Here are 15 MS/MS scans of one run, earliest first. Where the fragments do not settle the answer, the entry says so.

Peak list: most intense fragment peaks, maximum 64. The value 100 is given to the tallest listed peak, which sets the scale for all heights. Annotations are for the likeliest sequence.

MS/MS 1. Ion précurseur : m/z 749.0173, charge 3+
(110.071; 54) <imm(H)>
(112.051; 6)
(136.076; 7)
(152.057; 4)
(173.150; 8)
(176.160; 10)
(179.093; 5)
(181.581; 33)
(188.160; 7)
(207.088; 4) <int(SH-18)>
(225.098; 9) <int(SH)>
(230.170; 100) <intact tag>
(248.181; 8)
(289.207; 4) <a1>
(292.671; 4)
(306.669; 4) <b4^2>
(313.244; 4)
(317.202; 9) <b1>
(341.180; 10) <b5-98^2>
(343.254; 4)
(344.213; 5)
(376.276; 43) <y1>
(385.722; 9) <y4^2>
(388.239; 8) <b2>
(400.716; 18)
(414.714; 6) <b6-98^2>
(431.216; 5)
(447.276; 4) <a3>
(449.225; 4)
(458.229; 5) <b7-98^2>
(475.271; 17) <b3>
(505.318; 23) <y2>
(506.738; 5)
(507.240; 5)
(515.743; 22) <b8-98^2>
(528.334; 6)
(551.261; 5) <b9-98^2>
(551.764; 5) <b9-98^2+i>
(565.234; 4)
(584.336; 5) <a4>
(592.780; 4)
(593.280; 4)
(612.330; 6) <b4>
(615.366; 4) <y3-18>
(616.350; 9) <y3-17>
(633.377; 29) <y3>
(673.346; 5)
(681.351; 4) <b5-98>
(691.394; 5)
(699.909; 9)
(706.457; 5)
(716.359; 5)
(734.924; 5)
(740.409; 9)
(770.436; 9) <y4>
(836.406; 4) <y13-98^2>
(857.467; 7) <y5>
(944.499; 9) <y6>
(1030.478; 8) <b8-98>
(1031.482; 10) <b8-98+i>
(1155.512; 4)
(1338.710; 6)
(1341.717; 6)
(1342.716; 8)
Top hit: [TMT6plex]-SASHS[Phospho]FSDATSSHQEK[TMT6plex] with an M+1 precursor
Conf.: 0.98
Cleavages seen: 10 of 15
Protein match: Ubiquitin-like protein, putative (PF3D7_0922100, Q8I2T2)
Organism: Plasmodium falciparum
Precursor neutral mass: 2244.030 Da (M+1 peak)

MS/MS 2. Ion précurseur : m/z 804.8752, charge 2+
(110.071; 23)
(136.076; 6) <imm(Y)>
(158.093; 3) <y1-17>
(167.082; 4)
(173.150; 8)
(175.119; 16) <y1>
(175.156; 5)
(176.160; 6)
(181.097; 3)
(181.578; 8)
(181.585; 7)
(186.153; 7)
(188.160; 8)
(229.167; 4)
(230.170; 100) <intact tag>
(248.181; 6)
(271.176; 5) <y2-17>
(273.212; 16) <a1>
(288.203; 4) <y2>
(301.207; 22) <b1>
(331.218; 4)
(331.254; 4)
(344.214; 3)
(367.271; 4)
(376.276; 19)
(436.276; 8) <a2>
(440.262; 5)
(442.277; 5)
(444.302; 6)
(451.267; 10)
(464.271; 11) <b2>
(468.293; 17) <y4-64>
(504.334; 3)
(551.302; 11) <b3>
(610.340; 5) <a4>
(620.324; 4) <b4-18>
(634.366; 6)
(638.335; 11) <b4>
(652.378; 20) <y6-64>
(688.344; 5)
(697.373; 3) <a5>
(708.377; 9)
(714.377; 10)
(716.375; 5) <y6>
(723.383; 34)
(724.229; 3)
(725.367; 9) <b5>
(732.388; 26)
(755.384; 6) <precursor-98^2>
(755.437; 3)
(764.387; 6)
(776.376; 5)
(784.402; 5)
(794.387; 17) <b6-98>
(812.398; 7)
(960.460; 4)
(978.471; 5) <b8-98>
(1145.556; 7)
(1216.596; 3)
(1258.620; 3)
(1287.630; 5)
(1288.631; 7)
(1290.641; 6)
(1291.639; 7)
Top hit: [TMT6plex]-AYSSSS[Phospho]PSPM[Oxidation]LR with an M+1 precursor
Conf.: 0.65
Other candidates: [TMT6plex]-AYSSSSPS[Phospho]PM[Oxidation]LR with an M+1 precursor [0.25]
Protein match: Uncharacterized protein PF3D7_0207100 (PF3D7_0207100, O96160)
Organism: Plasmodium falciparum
Precursor neutral mass: 1607.736 Da (M+1 peak)

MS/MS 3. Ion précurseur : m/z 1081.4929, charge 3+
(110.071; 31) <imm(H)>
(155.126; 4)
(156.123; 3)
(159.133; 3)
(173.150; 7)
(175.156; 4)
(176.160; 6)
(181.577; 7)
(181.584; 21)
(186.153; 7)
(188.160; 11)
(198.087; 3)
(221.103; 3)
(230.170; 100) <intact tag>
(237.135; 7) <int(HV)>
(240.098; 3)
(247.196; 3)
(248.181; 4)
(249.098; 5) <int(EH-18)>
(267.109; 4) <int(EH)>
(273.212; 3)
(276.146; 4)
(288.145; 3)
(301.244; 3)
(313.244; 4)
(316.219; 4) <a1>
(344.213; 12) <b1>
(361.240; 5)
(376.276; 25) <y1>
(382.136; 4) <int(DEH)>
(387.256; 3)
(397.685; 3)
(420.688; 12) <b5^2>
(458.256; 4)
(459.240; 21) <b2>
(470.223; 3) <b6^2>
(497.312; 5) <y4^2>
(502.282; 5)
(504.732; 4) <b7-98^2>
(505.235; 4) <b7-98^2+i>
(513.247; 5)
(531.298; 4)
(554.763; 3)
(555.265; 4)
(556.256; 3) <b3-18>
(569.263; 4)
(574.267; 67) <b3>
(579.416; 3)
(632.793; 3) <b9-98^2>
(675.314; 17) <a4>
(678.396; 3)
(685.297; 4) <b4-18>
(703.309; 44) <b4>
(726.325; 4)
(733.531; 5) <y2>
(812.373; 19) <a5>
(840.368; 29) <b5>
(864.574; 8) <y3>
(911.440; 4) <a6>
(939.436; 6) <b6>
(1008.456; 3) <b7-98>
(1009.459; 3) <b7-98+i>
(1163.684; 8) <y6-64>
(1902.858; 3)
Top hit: [TMT6plex]-NDDEHVS[Phospho]QQGEESSYM[Oxidation]SEMK[TMT6plex]K[TMT6plex] with an M+1 precursor
Conf.: 0.90
Cleavages seen: 10 of 20
Protein match: Uncharacterized protein (PF3D7_1028600, Q8IJB8)
Organism: Plasmodium falciparum
Precursor neutral mass: 3241.457 Da (M+1 peak)

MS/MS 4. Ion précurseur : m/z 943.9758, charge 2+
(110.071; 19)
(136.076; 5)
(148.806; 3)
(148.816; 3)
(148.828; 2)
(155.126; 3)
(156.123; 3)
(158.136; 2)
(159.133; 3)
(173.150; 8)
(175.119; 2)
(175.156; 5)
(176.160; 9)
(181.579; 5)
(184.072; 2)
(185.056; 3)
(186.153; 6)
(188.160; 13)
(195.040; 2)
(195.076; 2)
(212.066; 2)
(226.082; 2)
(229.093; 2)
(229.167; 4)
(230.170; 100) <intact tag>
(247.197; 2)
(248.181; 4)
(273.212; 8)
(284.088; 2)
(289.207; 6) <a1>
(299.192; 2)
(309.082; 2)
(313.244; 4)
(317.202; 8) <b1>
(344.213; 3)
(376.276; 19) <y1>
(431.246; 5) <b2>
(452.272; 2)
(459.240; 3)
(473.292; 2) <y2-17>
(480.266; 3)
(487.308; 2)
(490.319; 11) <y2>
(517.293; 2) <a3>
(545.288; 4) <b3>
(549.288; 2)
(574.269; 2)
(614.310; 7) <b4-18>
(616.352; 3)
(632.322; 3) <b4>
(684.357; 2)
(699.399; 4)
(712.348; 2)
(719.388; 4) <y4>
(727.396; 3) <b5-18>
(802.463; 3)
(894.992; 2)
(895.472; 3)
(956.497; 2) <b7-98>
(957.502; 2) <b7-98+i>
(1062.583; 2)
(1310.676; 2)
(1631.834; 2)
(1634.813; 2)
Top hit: [TMT6plex]-SNNSIT[Phospho]QINDNK[TMT6plex] with an M+1 precursor
Conf.: 0.85
Other candidates: [TMT6plex]-SNNS[Phospho]ITQINDNK[TMT6plex] with an M+1 precursor [0.10]
Cleavages seen: 7 of 11
Protein match: Uncharacterized protein (PF3D7_1314100, Q8IEH3)
Organism: Plasmodium falciparum
Precursor neutral mass: 1885.937 Da (M+1 peak)

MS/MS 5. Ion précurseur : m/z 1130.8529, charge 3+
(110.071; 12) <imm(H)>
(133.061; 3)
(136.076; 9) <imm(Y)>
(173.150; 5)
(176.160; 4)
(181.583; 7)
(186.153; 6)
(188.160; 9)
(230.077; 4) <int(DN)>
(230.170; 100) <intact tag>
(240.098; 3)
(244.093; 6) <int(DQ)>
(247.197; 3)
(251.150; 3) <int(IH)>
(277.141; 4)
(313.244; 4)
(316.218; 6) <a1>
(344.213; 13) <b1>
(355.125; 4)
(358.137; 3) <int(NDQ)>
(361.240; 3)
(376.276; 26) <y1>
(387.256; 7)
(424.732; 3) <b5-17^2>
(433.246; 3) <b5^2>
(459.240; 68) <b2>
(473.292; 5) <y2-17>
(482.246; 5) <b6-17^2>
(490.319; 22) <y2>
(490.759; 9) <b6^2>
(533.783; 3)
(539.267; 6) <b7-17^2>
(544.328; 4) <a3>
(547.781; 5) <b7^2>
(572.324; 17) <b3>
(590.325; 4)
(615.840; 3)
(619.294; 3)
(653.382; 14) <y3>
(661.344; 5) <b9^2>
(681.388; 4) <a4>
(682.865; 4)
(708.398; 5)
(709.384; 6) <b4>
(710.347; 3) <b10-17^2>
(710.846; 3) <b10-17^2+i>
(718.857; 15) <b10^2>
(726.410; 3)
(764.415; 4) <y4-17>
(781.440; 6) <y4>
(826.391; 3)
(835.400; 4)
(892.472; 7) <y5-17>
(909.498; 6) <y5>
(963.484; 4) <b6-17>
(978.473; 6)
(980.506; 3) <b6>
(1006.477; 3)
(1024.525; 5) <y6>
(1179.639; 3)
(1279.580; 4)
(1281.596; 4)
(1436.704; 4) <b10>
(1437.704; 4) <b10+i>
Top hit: [TMT6plex]-NDIHRDNINDYS[Phospho]LNDQEDQQYNK[TMT6plex] with an M+1 precursor
Conf.: 0.65
Other candidates: [TMT6plex]-NDIHRDNINDY[Phospho]SLNDQEDQQYNK[TMT6plex] with an M+1 precursor [0.30]
Protein match: ATP-dependent RNA helicase DHX57, putative (PF3D7_0310500, O77360)
Organism: Plasmodium falciparum
Precursor neutral mass: 3389.537 Da (M+1 peak)

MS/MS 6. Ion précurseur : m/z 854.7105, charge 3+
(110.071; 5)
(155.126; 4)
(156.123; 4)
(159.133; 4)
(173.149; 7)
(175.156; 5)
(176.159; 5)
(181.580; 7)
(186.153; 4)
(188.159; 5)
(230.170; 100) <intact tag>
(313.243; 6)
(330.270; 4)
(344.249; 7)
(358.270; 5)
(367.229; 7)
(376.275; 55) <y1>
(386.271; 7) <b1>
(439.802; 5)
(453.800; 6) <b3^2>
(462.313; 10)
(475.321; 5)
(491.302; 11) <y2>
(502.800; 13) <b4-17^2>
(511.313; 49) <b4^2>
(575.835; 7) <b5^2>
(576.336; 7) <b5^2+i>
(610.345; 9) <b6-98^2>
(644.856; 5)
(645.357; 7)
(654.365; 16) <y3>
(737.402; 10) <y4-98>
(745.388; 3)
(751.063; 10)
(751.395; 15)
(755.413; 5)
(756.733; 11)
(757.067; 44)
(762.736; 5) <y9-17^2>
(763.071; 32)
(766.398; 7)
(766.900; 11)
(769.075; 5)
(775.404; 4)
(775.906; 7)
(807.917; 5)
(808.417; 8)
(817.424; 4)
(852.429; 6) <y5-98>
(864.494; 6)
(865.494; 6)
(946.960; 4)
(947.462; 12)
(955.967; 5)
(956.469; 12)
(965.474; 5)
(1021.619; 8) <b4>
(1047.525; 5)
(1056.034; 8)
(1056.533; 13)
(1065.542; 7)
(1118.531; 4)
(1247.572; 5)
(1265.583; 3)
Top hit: [TMT6plex]-RK[TMT6plex]YDES[Phospho]S[Phospho]QDT[Phospho]YDK[TMT6plex]
Conf.: 0.99
Cleavages seen: 7 of 12
Protein match: Cyclin-dependent kinase 2 homolog (PF3D7_0417800, Q8I1Q9)
Organism: Plasmodium falciparum
Precursor neutral mass: 2561.110 Da

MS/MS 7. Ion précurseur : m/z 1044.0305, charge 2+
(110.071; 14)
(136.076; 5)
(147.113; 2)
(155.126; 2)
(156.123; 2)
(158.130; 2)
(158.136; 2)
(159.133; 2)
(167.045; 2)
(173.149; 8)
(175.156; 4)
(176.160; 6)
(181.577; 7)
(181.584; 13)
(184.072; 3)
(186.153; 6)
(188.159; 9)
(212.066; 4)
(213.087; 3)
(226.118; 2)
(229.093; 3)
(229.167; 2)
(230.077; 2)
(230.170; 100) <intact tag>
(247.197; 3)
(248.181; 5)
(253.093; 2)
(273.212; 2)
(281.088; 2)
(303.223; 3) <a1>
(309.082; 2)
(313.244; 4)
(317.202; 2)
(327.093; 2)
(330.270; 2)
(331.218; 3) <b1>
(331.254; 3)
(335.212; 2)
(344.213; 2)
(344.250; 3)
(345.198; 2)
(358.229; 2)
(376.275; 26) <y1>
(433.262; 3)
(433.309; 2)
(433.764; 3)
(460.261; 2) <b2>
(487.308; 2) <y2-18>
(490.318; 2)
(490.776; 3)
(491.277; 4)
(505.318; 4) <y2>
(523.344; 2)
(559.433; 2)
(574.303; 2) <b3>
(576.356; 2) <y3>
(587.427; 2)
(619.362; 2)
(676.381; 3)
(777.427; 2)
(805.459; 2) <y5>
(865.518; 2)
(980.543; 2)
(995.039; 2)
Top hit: [TMT6plex]-TENQS[Phospho]GELLTQAEK[TMT6plex] with an M+1 precursor
Conf.: 0.70
Other candidates: other [0.30]
Precursor neutral mass: 2086.046 Da (M+1 peak)

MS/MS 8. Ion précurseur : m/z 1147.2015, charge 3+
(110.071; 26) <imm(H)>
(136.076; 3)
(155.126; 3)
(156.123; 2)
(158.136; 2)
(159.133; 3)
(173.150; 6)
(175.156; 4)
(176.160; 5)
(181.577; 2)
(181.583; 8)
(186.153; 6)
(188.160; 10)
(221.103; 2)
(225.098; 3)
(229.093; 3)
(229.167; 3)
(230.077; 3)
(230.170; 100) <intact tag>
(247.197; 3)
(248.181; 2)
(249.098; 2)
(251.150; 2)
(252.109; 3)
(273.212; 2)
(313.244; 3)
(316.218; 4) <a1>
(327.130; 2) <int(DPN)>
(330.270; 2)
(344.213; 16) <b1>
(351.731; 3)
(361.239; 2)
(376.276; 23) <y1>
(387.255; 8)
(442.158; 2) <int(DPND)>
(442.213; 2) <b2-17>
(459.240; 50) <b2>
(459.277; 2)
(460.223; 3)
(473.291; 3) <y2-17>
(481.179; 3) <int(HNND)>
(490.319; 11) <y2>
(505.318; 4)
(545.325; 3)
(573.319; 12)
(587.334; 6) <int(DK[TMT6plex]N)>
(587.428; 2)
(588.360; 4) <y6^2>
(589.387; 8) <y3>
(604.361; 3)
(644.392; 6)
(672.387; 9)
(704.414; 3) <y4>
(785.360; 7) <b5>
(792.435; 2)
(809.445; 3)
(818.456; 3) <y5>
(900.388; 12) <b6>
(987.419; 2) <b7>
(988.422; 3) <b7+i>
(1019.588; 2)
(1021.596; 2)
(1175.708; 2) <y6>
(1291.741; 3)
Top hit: [TMT6plex]-NDPNDDSHNNDVS[Phospho]DWIDK[TMT6plex]NDVNK[TMT6plex] with an M+2 precursor
Conf.: 0.85
Other candidates: [TMT6plex]-NDPNDDS[Phospho]HNNDVSDWIDK[TMT6plex]NDVNK[TMT6plex] with an M+2 precursor [0.10]
Cleavages seen: 11 of 22
Protein match: RNA-binding protein, putative (PF3D7_0723900, Q8IBL4)
Organism: Plasmodium falciparum
Precursor neutral mass: 3438.583 Da (M+2 peak)

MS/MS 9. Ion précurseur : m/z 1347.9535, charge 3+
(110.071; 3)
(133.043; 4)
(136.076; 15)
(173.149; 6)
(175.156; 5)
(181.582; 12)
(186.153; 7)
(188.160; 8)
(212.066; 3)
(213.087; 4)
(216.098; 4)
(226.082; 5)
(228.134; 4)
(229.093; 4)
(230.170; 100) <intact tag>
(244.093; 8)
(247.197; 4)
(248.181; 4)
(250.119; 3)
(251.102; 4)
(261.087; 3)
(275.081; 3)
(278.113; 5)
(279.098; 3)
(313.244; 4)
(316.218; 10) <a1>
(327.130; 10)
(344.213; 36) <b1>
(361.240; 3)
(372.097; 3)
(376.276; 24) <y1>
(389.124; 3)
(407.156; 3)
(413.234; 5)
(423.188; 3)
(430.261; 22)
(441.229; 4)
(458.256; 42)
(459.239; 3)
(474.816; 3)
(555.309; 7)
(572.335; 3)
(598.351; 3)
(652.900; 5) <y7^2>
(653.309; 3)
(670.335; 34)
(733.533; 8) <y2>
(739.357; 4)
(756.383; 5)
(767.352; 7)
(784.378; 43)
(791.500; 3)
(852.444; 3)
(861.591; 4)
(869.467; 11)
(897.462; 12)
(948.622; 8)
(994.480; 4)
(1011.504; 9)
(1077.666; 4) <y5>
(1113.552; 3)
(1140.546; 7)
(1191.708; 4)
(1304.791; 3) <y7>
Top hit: [TMT6plex]-NMNNNM[Oxidation]PFS[Phospho]S[Phospho]PFFT[Phospho]S[Phospho]K[TMT6plex]VNISQEK[TMT6plex]K[TMT6plex]
Conf.: 0.45
Other candidates: [TMT6plex]-NM[Oxidation]NNNMPFS[Phospho]S[Phospho]PFFT[Phospho]S[Phospho]K[TMT6plex]VNISQEK[TMT6plex]K[TMT6plex] [0.10]; other [0.45]
Precursor neutral mass: 4040.839 Da

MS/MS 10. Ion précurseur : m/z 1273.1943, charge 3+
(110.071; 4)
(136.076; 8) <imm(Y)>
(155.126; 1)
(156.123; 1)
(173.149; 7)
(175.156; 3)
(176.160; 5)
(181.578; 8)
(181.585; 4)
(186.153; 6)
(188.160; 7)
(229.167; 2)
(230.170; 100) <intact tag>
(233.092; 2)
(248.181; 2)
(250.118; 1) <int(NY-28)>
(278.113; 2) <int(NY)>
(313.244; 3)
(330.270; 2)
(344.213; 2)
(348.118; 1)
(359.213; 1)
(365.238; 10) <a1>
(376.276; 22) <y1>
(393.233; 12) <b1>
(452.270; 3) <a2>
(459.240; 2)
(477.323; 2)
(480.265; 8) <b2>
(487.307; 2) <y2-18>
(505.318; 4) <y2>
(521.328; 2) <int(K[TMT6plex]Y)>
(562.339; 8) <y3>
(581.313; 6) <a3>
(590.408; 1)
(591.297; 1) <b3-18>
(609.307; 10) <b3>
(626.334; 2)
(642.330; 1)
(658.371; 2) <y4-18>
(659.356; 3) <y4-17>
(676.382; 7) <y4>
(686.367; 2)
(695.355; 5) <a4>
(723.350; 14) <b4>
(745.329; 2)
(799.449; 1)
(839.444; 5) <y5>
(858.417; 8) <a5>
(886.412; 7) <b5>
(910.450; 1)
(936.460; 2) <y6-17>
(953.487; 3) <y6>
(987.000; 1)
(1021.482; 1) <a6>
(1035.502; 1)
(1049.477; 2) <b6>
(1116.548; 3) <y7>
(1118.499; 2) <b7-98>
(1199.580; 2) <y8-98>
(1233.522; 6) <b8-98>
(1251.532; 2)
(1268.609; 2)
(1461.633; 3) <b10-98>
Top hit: [TMT6plex]-YSENYYS[Phospho]DIDK[TMT6plex]YS[Phospho]NC[Carbamidomethyl]T[Phospho]YNYNGEK[TMT6plex]
Conf.: 0.45
Other candidates: [TMT6plex]-YSENYYS[Phospho]DIDK[TMT6plex]Y[Phospho]SNC[Carbamidomethyl]T[Phospho]YNYNGEK[TMT6plex] [0.20]; [TMT6plex]-YSENYYSDIDK[TMT6plex]Y[Phospho]S[Phospho]NC[Carbamidomethyl]T[Phospho]YNYNGEK[TMT6plex] [0.15]; [TMT6plex]-YSENYYS[Phospho]DIDK[TMT6plex]Y[Phospho]S[Phospho]NC[Carbamidomethyl]TYNYNGEK[TMT6plex] [0.10]
Protein match: Chorein N-terminal domain-containing protein (PF3D7_0522400, C0H4F8)
Organism: Plasmodium falciparum
Precursor neutral mass: 3816.561 Da

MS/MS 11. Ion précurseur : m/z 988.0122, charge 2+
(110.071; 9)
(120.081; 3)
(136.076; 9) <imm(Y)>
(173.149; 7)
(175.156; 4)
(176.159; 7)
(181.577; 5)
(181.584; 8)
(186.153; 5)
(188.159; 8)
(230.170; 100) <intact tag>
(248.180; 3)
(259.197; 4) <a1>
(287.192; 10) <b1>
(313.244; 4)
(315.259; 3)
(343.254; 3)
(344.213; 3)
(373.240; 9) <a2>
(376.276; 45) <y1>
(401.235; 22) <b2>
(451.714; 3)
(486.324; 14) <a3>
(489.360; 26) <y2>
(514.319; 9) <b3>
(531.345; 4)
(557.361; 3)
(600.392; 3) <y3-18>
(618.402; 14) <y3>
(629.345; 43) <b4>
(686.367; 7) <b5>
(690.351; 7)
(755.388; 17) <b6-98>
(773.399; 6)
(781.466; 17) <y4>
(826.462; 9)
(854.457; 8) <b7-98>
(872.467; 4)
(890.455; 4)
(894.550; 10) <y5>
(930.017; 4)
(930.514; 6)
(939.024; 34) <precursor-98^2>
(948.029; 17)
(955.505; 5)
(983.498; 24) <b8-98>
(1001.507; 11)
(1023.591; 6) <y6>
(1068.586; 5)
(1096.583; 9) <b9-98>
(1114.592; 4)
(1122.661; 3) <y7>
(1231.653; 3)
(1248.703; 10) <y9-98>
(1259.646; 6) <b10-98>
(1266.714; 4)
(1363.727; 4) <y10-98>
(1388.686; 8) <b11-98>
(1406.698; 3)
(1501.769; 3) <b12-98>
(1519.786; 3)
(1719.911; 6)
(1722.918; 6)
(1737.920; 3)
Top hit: [TMT6plex]-GNLN[Deamidated]GS[Phospho]VEIYELK[TMT6plex]
Conf.: 0.90
Cleavages seen: 12 of 12
Protein match: Ubiquitin specific protease, putative (PF3D7_0904600, Q8I3A3)
Organism: Plasmodium falciparum
Precursor neutral mass: 1974.010 Da

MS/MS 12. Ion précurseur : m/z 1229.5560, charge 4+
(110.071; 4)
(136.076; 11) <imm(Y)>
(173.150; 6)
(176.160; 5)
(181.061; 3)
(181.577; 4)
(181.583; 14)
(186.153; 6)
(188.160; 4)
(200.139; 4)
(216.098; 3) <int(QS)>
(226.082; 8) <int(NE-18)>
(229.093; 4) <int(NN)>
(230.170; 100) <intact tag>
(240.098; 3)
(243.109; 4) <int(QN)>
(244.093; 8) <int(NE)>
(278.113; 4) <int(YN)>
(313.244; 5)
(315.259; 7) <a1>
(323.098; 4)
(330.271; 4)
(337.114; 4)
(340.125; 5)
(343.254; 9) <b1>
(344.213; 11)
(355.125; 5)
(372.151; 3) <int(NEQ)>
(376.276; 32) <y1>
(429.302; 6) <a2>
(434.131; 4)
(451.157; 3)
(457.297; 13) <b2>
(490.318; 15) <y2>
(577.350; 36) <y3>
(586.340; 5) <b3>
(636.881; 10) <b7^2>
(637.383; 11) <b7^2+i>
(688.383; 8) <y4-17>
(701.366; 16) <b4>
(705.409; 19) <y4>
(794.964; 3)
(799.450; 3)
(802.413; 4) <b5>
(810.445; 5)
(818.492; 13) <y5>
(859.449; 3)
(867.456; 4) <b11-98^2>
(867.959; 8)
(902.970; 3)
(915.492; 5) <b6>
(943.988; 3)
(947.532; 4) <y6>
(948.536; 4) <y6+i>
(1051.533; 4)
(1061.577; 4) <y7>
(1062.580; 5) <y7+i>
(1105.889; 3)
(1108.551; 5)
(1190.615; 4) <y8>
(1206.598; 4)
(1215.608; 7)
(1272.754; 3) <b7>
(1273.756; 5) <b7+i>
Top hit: [TMT6plex]-LNEDTLK[TMT6plex]YS[Phospho]NDS[Phospho]TQS[Phospho]NVNIYNEQNNQENELQSNK[TMT6plex]
Conf.: 0.20
Other candidates: [TMT6plex]-LNEDTLK[TMT6plex]YS[Phospho]NDST[Phospho]QS[Phospho]NVNIYNEQNNQENELQSNK[TMT6plex] [0.10]; [TMT6plex]-LNEDTLK[TMT6plex]YS[Phospho]NDS[Phospho]T[Phospho]QSNVNIYNEQNNQENELQSNK[TMT6plex] [0.10]; [TMT6plex]-LNEDTLK[TMT6plex]YS[Phospho]NDSTQS[Phospho]NVNIY[Phospho]NEQNNQENELQSNK[TMT6plex] [0.10]; other [0.50]
Precursor neutral mass: 4914.195 Da

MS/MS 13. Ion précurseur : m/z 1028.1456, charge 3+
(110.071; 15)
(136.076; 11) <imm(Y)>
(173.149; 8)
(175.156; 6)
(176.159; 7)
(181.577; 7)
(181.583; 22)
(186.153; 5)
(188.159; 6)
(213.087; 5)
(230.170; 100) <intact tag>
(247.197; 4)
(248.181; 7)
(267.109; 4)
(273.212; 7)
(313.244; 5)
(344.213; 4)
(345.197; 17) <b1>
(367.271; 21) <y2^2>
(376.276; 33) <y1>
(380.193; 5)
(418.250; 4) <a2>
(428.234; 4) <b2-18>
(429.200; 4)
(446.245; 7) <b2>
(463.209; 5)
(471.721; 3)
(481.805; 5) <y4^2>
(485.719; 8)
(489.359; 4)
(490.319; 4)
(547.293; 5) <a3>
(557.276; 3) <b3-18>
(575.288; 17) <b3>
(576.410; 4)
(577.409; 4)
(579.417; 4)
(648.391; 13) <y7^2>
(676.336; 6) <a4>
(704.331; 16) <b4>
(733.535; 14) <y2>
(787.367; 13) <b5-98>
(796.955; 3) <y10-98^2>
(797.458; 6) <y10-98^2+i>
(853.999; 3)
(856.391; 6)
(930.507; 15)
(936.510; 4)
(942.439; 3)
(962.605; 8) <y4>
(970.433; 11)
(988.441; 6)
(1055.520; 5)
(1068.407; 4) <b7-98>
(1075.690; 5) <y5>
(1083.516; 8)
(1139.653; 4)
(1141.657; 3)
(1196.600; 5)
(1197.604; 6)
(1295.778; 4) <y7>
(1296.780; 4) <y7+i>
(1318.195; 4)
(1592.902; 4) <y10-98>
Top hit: [TMT6plex]-DTEET[Phospho]S[Phospho]NIILS[Phospho]DGYINDK[TMT6plex]K[TMT6plex]
Conf.: 0.85
Other candidates: other [0.15]
Cleavages seen: 9 of 18
Protein match: Uncharacterized protein (PF3D7_1138700, Q8IHX8)
Organism: Plasmodium falciparum
Precursor neutral mass: 3081.415 Da

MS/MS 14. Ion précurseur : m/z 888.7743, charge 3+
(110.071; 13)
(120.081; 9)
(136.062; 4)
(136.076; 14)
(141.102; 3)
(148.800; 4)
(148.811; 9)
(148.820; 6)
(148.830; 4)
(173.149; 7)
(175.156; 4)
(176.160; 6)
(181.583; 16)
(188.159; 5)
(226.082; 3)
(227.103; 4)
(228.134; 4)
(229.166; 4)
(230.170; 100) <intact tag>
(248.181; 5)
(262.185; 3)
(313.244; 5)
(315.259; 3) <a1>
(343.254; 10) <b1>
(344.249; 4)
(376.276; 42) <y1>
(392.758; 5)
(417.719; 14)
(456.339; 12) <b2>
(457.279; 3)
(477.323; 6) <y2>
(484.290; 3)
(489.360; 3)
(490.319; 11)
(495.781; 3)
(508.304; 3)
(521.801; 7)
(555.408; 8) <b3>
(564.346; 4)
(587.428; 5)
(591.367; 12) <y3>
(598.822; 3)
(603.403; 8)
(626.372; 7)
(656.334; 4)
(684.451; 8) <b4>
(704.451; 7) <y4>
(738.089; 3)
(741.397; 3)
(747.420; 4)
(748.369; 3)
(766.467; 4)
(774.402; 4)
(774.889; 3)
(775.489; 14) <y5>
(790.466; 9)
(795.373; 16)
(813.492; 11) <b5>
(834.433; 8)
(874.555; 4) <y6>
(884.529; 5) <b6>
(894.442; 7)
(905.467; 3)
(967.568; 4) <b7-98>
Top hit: [TMT6plex]-LIVEEAT[Phospho]NDDNS[Phospho]VVALNTK[TMT6plex] with an M+1 precursor
Conf.: 0.98
Cleavages seen: 12 of 18
Protein match: Cell division cycle protein 48 homologue, putative (PF3D7_0619400, C6KT34)
Organism: Plasmodium falciparum
Precursor neutral mass: 2663.301 Da (M+1 peak)

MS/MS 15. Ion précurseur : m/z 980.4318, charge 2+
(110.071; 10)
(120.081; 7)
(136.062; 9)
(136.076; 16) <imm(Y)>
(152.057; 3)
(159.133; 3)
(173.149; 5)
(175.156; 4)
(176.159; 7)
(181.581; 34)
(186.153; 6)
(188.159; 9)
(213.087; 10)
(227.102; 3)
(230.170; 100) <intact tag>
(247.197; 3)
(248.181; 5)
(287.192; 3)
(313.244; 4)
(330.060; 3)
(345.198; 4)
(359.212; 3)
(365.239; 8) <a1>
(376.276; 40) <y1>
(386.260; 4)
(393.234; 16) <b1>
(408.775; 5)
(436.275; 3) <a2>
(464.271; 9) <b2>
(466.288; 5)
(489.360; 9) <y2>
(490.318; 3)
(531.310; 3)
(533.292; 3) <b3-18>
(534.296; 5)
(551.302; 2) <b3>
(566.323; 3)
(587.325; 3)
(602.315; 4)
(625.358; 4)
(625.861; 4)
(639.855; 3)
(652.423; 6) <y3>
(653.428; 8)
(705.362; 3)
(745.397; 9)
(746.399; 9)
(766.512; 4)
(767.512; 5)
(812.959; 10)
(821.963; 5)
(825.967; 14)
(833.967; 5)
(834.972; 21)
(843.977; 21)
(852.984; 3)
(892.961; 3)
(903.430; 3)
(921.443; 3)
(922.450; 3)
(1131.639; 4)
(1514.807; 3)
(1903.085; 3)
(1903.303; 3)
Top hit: [TMT6plex]-YASS[Phospho]T[Phospho]T[Phospho]DIYIK[TMT6plex]
Conf.: 0.75
Other candidates: [TMT6plex]-YAS[Phospho]S[Phospho]TT[Phospho]DIYIK[TMT6plex] [0.05]; [TMT6plex]-YAS[Phospho]S[Phospho]T[Phospho]TDIYIK[TMT6plex] [0.05]; other [0.15]
Protein match: Uncharacterized protein (PF3D7_0217600, O96256)
Organism: Plasmodium falciparum
Precursor neutral mass: 1958.849 Da

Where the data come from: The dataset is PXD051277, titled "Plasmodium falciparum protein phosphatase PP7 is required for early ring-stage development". The analysed material came from Plasmodium falciparum 3D7. Sample conditions: strain: 3D7 DiCre PP7-HA:loxP; material: schizonts (saponin-lysed parasite pellet); medium: RPMI 1640 with Albumax II in human erythrocytes; extract: SMOAC phosphopeptide enrichment, basic reversed-phase fractionation; tmt channels: vehicle (DMSO) vs rapamycin-induced PP7 disruption, 5 each; fraction: fraction 4. The digest was prepared with trypsin. Acquisition details: instrument Orbitrap Eclipse, fragmentation HCD.